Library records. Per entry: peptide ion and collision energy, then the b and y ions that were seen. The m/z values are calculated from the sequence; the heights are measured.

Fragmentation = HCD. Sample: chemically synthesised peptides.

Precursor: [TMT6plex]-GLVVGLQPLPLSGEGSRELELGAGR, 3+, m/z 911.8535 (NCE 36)
(175.119,20%) y1
(232.140,5%) y2
(287.192,22%) b1
(303.178,3%) y3
(360.199,10%) y4
(400.276,60%) b2
(473.283,41%) y5
(499.344,85%) b3
(500.780,2%) y9^2+
(544.296,2%) y10^2+
(572.807,46%) y11^2+
(598.413,55%) b4
(602.326,5%) y6
(637.328,2%) y12^2+
(655.434,74%) b5
(665.839,6%) y13^2+
(709.355,7%) y14^2+
(715.410,15%) y7
(765.897,1%) y15^2+
(768.518,57%) b6
(814.424,32%) y16^2+
(844.452,10%) y8
(870.966,4%) y17^2+
(896.577,100%) b7
(919.492,75%) y18^2+
(945.554,5%) b17^2+
(983.521,20%) y19^2+
(993.629,3%) b8
(1010.075,7%) b18^2+
(1040.063,18%) y20^2+
(1066.617,4%) b19^2+
(1068.574,98%) y21^2+
(1087.585,1%) y10
(1106.714,21%) b9
(1118.108,76%) y22^2+
(1131.139,23%) b20^2+
(1144.607,6%) y11
(1167.642,44%) y23^2+
(1187.681,4%) b21^2+
(1216.192,4%) b22^2+
(1224.184,12%) y24^2+
(1251.710,4%) b23^2+
(1280.221,21%) b24^2+
(1316.850,1%) b11
(1330.671,2%) y13
(1417.703,2%) y14
(1589.946,3%) b14
(1627.840,8%) y16
(1837.977,3%) y18

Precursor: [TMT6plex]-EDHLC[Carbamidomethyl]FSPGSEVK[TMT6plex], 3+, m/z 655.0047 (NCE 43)
(306.153,65%) b3^2+
(359.213,9%) b1
(362.695,18%) b4^2+
(376.276,50%) y1
(423.250,4%) y6^2+
(442.710,18%) b5^2+
(474.240,90%) b2
(475.344,32%) y2
(559.761,1%) b7^2+
(604.387,10%) y3
(611.299,100%) b3
(691.419,13%) y4
(724.383,22%) b4
(748.440,24%) y5
(845.493,25%) y6
(884.413,5%) b5
(932.525,4%) y7
(1031.482,1%) b6
(1079.593,1%) y8

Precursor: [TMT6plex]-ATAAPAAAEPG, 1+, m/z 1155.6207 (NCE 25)
(173.092,1%) y2
(301.207,5%) b1
(402.255,6%) b2
(473.292,15%) b3
(544.329,77%) b4
(612.299,18%) y7
(641.382,3%) b5
(683.336,6%) y8
(712.419,15%) b6
(783.456,25%) b7
(854.493,30%) b8
(983.536,100%) b9

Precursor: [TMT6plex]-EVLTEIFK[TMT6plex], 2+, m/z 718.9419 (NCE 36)
(359.213,100%) b1
(376.276,55%) y1
(458.281,79%) b2
(523.344,67%) y2
(571.365,55%) b3
(636.428,45%) y3
(672.413,33%) b4
(765.471,33%) y4
(801.456,82%) b5
(866.518,67%) y5
(914.540,52%) b6
(979.603,52%) y6
(1061.608,21%) b7
(1078.671,42%) y7

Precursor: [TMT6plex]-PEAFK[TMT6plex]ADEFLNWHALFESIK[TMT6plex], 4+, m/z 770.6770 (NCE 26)
(376.276,33%) y1
(489.360,17%) y2
(576.392,33%) y3
(682.028,50%) b13^3+
(705.434,33%) y4
(705.707,100%) b14^3+
(743.402,83%) b15^3+
(792.424,33%) b16^3+
(835.439,33%) b17^3+
(852.503,50%) y5
(860.969,33%) b11^2+
(954.009,17%) b12^2+
(965.587,33%) y6
(1036.624,17%) y7

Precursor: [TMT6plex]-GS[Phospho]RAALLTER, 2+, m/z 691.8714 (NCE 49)
(175.119,100%) y1
(287.192,16%) b1
(304.162,8%) y2
(405.209,7%) y3
(518.293,6%) y4
(631.377,4%) y5
(702.414,5%) y6
(773.452,6%) y7

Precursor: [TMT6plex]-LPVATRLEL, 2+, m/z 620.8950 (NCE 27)
(343.254,100%) b1
(434.284,9%) b6^2+
(449.771,3%) y8^2+
(490.826,3%) b7^2+
(539.375,3%) b3
(555.348,25%) b8^2+
(610.413,3%) b4
(702.414,2%) y6
(898.536,47%) y8

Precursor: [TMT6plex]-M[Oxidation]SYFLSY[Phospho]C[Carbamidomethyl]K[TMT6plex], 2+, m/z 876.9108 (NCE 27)
(376.276,48%) y1
(377.206,84%) b1
(464.238,28%) b2
(536.306,40%) y2
(627.301,64%) b3
(774.369,44%) b4
(779.336,35%) y3
(866.368,100%) y4
(887.453,54%) b5
(974.485,9%) b6
(979.452,50%) y5
(1126.521,47%) y6
(1289.584,21%) y7
(1376.616,29%) y8

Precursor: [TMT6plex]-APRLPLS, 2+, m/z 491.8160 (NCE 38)
(106.050,6%) y1
(219.134,14%) y2
(301.207,100%) b1
(316.187,61%) y3
(334.226,33%) b4^2+
(382.753,36%) b5^2+
(429.271,17%) y4
(439.295,67%) b6^2+
(554.361,11%) b3
(585.372,6%) y5
(682.425,86%) y6
(764.498,8%) b5
(877.582,3%) b6

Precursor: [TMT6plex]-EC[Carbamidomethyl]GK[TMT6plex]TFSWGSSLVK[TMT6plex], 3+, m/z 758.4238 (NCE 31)
(359.213,29%) b1
(376.276,98%) y1
(467.265,15%) b4^2+
(475.344,50%) y2
(517.789,27%) b5^2+
(519.243,9%) b2
(588.428,25%) y3
(591.323,70%) b6^2+
(634.839,80%) b7^2+
(675.460,27%) y4
(727.879,69%) b8^2+
(756.389,45%) b9^2+
(762.492,30%) y5
(799.906,40%) b10^2+
(819.514,100%) y6
(843.422,49%) b11^2+
(878.014,21%) y12^2+
(899.964,63%) b12^2+
(949.498,59%) b13^2+
(958.029,62%) y13^2+
(1005.593,44%) y7
(1092.625,37%) y8
(1239.693,16%) y9
(1268.671,12%) b7
(1340.741,12%) y10

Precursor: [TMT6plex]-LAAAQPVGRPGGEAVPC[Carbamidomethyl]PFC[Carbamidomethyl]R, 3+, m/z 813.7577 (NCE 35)
(175.119,55%) y1
(335.150,6%) y2
(343.254,68%) b1
(414.291,45%) b2
(418.681,4%) y6^2+
(485.328,49%) b3
(547.338,35%) b9^2+
(556.366,54%) b4
(579.271,23%) y4
(684.424,100%) b5
(717.407,30%) b13^2+
(739.301,6%) y5
(752.925,44%) b14^2+
(780.364,5%) y14^2+
(802.460,58%) b15^2+
(836.354,63%) y6
(878.424,29%) y16^2+
(880.545,9%) b7
(931.001,23%) b17^2+
(935.423,12%) y7
(942.454,8%) y17^2+
(977.972,24%) y18^2+
(1006.460,28%) y8
(1013.491,28%) y19^2+
(1049.010,51%) y20^2+
(1053.062,6%) b19^2+
(1133.077,15%) b20^2+
(1192.524,7%) y10
(1249.545,10%) y11
(1346.598,94%) y12
(1603.912,6%) b15

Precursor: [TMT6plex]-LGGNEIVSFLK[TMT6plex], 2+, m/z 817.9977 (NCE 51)
(343.254,49%) b1
(376.276,33%) y1
(400.276,30%) b2
(457.297,29%) b3
(489.360,12%) y2
(571.340,74%) b4
(636.428,5%) y3
(700.383,100%) b5
(723.460,5%) y4
(813.467,21%) b6
(822.529,1%) y5
(912.535,6%) b7
(999.567,2%) b8

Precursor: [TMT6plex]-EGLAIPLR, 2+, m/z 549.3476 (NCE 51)
(175.119,73%) y1
(288.203,4%) y2
(359.213,21%) b1
(385.256,20%) y3
(416.234,61%) b2
(498.340,3%) y4
(529.318,100%) b3
(569.377,2%) y5
(600.355,68%) b4
(713.440,7%) b5
(739.482,6%) y7

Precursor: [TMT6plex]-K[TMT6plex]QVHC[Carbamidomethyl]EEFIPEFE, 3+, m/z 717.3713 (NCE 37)
(148.060,14%) y1
(294.218,1%) b1^2+
(295.129,31%) y2
(358.247,2%) b2^2+
(407.781,7%) b3^2+
(476.311,25%) b4^2+
(521.224,14%) y4
(556.326,14%) b5^2+
(587.428,4%) b1
(620.847,34%) b6^2+
(685.369,100%) b7^2+
(715.487,6%) b2
(758.903,50%) b8^2+
(814.555,6%) b3
(815.445,6%) b9^2+
(951.614,3%) b4